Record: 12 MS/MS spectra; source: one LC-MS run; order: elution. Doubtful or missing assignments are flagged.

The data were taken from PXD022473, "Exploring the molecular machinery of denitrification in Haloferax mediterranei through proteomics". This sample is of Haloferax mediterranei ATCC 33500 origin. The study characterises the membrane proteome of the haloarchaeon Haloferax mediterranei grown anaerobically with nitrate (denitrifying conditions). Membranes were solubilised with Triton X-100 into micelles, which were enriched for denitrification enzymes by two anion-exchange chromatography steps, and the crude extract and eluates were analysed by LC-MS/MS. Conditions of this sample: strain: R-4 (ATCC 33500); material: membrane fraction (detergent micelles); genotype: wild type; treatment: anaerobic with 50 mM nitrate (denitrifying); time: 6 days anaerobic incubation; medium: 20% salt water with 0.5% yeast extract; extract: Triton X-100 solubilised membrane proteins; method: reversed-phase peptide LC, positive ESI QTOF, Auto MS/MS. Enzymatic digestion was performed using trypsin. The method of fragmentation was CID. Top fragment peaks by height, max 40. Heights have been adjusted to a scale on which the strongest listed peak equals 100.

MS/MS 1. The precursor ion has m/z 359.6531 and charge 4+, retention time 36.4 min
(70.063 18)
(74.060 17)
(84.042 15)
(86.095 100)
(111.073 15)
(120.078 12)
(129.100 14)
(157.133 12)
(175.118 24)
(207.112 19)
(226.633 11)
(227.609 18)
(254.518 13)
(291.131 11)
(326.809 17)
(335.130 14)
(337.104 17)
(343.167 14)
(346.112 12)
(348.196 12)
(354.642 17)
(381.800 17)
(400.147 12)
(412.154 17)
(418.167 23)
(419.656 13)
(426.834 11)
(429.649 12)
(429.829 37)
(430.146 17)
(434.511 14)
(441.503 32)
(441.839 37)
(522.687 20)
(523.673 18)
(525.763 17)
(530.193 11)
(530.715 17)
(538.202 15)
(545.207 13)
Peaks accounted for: no assignments
Candidate sequences: unknown

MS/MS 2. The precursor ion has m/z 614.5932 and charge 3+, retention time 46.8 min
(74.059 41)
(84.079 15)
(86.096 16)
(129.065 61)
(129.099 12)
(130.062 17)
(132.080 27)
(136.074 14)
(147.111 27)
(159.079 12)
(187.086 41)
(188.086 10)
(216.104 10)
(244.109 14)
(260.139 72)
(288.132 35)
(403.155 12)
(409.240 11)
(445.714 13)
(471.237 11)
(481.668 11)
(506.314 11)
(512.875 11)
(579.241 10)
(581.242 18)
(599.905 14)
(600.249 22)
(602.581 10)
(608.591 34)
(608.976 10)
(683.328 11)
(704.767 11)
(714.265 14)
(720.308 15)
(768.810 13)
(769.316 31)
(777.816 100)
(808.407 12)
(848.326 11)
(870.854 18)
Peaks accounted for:
- y1++, 74.059
- immonium K-NH3, 84.079
- immonium Y, 136.074
- y1, 147.111
- a2, 260.139
- b2, 288.132
- b3, 403.155
- y3, 409.240
- p-H2O+++, 608.591
- y12++, 720.308
- y13-H2O++, 768.810
- y13++, 777.816
- b14++, 848.326
- y14++, 870.854
Candidate sequences:
  TWDAADYEGEKEYVK, carrying a potassium ion in place of a proton (+37.956 Da) at an undetermined site	tentative, 40%
  anything else	tentative, 60%

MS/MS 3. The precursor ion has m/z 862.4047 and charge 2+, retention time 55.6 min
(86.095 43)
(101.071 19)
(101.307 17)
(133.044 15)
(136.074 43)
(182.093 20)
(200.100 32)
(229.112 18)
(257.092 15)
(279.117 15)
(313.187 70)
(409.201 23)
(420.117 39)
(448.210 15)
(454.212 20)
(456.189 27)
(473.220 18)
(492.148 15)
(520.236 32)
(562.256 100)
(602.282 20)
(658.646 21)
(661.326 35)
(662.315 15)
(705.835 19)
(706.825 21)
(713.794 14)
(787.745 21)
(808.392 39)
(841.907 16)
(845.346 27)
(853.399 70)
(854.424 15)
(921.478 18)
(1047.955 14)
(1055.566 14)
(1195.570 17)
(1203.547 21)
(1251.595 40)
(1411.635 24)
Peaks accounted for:
- immonium L/I, 86.095
- a1, 101.071
- immonium C(cam), 133.044
- b2-H2O, 182.093
- b2, 200.100
- b3, 313.187
- int(C[Carbamidomethyl]GSD), 420.117
- y4, 448.210
- b4-NH3, 456.189
- b4, 473.220
- y5, 562.256
- y6, 661.326
- y7, 808.392
- p-H2O++, 853.399
- y8, 921.478
- y12, 1251.595
- y13, 1411.635
Candidate sequences:
  QAIC[Carbamidomethyl]GSDALFVNGSQ[Deamidated]R	leaning, 65%
  QAIC[Carbamidomethyl]GSDALFVN[Deamidated]GSQR	doubtful, 30%
The peaks do not settle the modification site.
Source protein: Succinate dehydrogenase (sdhB, I3R8D6)

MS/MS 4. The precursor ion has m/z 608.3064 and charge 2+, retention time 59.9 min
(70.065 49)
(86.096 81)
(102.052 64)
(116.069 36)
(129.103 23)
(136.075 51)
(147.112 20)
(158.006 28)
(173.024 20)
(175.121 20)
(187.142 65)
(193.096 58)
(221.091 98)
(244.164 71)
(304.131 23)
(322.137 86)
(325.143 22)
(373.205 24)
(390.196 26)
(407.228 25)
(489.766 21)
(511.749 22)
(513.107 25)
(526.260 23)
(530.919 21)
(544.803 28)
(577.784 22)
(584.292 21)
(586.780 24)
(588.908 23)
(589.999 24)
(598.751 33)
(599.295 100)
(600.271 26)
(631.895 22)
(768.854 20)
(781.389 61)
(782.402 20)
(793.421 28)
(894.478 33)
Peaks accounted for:
- immonium P, 70.065
- immonium L/I, 86.096
- y1-H2O, 129.103
- immonium Y, 136.075
- y1, 147.112
- a2, 193.096
- b2, 221.091
- y2, 244.164
- b3-H2O, 304.131
- b3, 322.137
- y3-NH3, 390.196
- y3, 407.228
- p-H2O++, 599.295
- y7, 781.389
- y8, 894.478
Candidate sequences:
  GYTLTCVAYPK	confident, 99%
Calculated monoisotopic mass: 1214.6005 Da
Precursor mass error: -1.9 ppm
Source protein: (2Fe-2S)-binding protein (fdx, I3R5R2)

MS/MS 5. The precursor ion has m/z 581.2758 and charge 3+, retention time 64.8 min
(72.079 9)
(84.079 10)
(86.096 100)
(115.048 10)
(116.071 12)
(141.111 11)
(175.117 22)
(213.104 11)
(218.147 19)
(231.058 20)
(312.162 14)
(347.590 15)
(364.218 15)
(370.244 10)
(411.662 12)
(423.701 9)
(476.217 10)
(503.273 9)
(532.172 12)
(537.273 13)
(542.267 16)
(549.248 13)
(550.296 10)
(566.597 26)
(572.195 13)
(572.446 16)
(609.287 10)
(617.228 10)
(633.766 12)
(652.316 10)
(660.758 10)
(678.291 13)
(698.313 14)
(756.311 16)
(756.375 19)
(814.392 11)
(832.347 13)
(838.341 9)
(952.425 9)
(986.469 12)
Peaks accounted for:
- immonium V, 72.079
- immonium L/I, 86.096
- y2, 218.147
- b2, 231.058
- b8++, 476.217
- y5, 549.248
- y6, 678.291
- y13++, 756.375
- b7, 838.341
Candidate sequences:
  N[Deamidated]DGVHWQIIEDTDAK	leaning, 80%
  anything else	doubtful, 20%

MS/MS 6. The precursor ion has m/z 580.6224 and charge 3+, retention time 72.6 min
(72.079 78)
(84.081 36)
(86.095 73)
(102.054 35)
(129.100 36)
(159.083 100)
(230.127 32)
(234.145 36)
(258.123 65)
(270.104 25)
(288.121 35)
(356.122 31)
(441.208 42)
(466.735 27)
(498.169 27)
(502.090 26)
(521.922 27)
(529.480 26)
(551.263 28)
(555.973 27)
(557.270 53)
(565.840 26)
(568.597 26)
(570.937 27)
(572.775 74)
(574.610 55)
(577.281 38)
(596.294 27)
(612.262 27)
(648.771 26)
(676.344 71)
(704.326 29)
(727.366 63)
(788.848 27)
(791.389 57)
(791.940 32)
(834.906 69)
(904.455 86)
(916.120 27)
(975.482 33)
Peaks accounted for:
- immonium V, 72.079
- immonium K-NH3, 84.081
- immonium L/I, 86.095
- immonium E, 102.054
- y2, 234.145
- b3-H2O, 270.104
- b3, 288.121
- p-H2O+++, 574.610
- y15++, 791.389
- y16++, 834.906
Candidate sequences:
  ASEIAALATSPDELVSK with a potassium ion in place of a proton (+37.956 Da) (unlocalised)	doubtful, 35%
  anything else	leaning, 65%

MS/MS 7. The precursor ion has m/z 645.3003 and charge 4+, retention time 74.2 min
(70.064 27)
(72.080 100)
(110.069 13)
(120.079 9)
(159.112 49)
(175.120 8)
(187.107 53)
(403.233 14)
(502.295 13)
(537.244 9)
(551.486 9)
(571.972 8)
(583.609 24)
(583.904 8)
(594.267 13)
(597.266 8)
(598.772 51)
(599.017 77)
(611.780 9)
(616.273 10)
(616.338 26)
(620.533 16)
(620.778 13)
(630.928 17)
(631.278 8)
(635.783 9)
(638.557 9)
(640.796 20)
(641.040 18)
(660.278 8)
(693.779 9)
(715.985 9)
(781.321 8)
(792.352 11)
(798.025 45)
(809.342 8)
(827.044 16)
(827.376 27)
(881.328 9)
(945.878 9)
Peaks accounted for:
- immonium P, 70.064
- immonium V, 72.080
- immonium H, 110.069
- a2, 159.112
- y1, 175.120
- b2, 187.107
- y3, 403.233
- y4, 502.295
- y21++++, 598.772
- y5, 616.338
- y22++++, 620.533
- y22++++ iso1, 620.778
- p-H2O++++, 640.796
- p-NH3++++, 641.040
- y21+++, 798.025
- y22+++, 827.044
- y22+++ iso1, 827.376
Candidate sequences:
  VSPDTTVVWEWTGNGGTHNVVER with a potassium ion in place of a proton (+37.956 Da); the site is not settled	tentative, 40%
  anything else	tentative, 60%

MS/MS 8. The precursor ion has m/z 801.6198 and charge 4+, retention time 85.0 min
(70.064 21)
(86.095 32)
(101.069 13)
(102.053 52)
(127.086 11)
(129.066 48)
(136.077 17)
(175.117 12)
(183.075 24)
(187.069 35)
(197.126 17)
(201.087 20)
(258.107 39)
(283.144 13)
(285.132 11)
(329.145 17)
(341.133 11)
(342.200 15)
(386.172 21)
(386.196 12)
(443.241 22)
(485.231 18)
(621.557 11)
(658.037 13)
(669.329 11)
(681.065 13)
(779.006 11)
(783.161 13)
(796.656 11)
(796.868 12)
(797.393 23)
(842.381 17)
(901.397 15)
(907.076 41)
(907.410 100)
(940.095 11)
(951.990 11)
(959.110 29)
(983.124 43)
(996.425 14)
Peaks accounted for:
- immonium P, 70.064
- immonium L/I, 86.095
- a2, 101.069
- immonium E, 102.053
- b2, 129.066
- y1, 175.117
- b3, 258.107
- b4, 329.145
- b5, 386.172
- y5, 443.241
- b6, 485.231
- y26+++, 907.076
- y26+++ iso1, 907.410
- y27+++, 940.095
- y28+++, 959.110
Candidate sequences:
  AGEAGVPVTVHAEDAELFDESAIEGDLGGPGR plus a calcium ion in place of two protons (+37.947 Da), site not determined	tentative, 40%
  anything else	tentative, 60%

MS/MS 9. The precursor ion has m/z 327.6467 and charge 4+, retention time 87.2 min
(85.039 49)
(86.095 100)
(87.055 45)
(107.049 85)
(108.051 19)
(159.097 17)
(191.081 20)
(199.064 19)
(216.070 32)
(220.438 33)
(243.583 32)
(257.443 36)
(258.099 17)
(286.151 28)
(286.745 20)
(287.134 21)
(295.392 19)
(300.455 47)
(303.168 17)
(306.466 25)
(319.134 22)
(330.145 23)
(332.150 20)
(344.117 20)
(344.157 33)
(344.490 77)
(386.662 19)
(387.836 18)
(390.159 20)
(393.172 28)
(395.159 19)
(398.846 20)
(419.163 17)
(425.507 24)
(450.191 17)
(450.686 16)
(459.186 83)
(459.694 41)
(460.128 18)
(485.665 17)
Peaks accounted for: no assignments
Candidate sequences: unassigned

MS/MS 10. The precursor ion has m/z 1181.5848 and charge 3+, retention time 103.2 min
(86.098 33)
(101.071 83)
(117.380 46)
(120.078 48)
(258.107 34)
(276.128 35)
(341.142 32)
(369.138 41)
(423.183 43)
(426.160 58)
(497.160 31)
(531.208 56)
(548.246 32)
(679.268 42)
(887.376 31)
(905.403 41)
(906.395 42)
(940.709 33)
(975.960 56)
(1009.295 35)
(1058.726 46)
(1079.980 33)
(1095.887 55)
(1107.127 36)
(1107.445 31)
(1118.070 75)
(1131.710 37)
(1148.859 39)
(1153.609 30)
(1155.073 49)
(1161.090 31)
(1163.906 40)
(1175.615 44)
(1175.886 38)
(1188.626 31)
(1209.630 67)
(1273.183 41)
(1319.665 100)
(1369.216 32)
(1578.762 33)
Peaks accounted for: no assignments
Candidate sequences: no peptide assigned

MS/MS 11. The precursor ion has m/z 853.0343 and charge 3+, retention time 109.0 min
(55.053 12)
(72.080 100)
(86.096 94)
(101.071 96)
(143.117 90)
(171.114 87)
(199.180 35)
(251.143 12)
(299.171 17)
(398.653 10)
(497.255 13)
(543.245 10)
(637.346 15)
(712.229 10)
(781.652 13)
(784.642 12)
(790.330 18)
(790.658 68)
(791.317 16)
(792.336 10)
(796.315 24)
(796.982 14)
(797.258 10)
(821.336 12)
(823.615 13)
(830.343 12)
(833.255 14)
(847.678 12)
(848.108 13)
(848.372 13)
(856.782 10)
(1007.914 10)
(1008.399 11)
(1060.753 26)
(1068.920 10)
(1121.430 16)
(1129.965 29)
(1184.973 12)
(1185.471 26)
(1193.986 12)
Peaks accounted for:
- immonium V, 72.080
- immonium L/I, 86.096
- immonium Q, 101.071
- a2, 143.117
- b2, 171.114
- b3, 299.171
- b5, 543.245
- y5, 637.346
- y16++, 1007.914
- y18-NH3++, 1121.430
- y18++, 1129.965
- y19-H2O++, 1184.973
- y19-NH3++, 1185.471
- y19++, 1193.986
Candidate sequences:
  AVQDETDDETFFEFAHTLFEK + a calcium ion in place of two protons (+37.947 Da) (site open)	doubtful, 25%
  anything else	leaning, 75%

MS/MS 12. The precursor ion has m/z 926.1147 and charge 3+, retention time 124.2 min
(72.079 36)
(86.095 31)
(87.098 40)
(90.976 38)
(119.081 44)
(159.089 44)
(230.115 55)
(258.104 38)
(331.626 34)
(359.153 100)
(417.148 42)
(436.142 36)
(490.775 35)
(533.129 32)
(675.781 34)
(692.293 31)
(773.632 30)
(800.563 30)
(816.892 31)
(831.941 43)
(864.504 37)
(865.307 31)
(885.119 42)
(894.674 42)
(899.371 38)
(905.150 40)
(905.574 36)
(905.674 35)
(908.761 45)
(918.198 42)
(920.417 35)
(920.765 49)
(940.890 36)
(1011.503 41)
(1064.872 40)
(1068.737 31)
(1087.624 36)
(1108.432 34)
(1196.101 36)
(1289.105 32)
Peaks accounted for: no assignments
Candidate sequences: no peptide assigned